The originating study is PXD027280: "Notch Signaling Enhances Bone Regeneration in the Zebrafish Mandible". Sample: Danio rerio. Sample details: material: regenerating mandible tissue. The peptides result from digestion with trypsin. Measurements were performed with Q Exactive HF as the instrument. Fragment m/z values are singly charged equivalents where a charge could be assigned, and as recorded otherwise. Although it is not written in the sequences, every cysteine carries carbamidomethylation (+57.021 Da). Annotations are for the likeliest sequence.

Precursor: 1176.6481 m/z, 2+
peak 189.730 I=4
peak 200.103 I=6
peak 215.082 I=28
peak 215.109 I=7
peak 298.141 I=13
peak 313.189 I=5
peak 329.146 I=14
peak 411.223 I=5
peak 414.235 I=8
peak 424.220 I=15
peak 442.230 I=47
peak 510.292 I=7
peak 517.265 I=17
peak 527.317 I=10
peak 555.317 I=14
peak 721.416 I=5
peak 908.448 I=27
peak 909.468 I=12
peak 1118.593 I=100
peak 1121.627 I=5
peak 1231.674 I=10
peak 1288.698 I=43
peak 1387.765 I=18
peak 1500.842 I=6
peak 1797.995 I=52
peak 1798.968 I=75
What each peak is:
ion	m/z
b3	200.103
int PAE	298.141
b4	313.189
int EIPA	411.223
a5	414.235
b5-18	424.220
b5	442.230
int PAEIV	510.292
a6	527.317
b6	555.317
y7	908.448
y9	1118.593
b12	1121.627
y10	1231.674
y11	1288.698
y12	1387.765
y13	1500.842
y16	1797.995
Leading candidate: GAAIEIPAEIVGLPLPTFEWTK (90%)
Modified residues: none
Molecular formula: C112H174N24O31
Precursor mass error: +1.7 ppm
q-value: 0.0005
Protein match: Titin isoform X1 (ttn.1, A0AC58GHJ4)
Location: 9692-9713